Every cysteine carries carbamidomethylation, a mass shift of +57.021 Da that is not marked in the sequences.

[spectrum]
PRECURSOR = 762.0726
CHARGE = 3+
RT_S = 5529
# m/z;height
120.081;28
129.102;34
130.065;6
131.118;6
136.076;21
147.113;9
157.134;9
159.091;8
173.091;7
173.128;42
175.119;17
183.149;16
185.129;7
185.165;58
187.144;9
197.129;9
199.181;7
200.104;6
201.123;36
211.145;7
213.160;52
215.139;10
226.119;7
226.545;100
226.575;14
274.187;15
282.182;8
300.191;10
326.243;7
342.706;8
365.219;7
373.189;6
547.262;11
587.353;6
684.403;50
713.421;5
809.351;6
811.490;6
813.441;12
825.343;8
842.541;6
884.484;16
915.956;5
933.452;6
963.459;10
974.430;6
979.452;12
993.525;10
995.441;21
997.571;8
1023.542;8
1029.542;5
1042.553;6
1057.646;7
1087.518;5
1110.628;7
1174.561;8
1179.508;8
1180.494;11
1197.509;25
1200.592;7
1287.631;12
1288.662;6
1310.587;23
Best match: SIVFMDSGHSLLLAEPALEVR (low, 50%); alternatively SIVFMDSGHSLLLAEPAIEVR (low, 50%)
Mass alone cannot separate the I and L versions.
Measured neutral mass: 2283.196 Da
Fragment matches for the first candidate: {"imm F": 120.081, "a2": 173.128, "y1": 175.119, "b2": 201.123, "y2": 274.187, "b3-H2O": 282.182, "b3": 300.191, "y6(2+)": 342.706, "y5": 587.353, "y6": 684.403, "y7": 813.441, "y8": 884.484, "b9": 974.430, "y9": 997.571, "y19(2+)": 1042.553, "b11": 1174.561, "b12": 1287.631}

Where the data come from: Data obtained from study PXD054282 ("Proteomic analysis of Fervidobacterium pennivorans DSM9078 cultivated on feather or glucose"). Taxonomy: Fervidobacterium pennivorans DSM 9078. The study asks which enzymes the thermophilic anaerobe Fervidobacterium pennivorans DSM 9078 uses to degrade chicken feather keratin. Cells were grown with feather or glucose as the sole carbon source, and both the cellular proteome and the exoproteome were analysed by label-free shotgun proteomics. Recorded for this sample: strain: DSM 9078; genome: CP003260. The peptides result from digestion with trypsin. The experiment used Orbitrap Exploris 480 as its mass spectrometer.